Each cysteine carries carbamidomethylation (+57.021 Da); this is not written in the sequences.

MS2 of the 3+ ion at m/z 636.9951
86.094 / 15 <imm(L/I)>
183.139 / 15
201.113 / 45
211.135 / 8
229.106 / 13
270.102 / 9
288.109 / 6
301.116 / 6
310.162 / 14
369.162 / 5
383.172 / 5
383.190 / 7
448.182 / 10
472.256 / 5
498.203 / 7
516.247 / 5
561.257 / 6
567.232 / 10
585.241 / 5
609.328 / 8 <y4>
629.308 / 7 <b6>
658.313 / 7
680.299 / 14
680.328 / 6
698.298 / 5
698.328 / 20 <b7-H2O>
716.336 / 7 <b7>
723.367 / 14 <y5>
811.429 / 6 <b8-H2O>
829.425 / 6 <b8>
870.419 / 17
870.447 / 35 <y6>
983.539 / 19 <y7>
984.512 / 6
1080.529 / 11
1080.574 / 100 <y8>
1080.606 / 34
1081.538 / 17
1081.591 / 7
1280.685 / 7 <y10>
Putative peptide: DLGTELSLPLFNWLYK, probability 0.90
PTMs: none
Chemical formula: C92H137N19O25
Intensity explained: 44%
Bonds covered: 7 of 15
Neutral mass: 1907.963 Da
Residues the ladder does not order: D1-L6, W13-K16

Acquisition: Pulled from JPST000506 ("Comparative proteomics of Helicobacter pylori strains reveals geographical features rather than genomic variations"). Conditions of this sample: organism: Helicobacter pylori. Proteolysis: trypsin.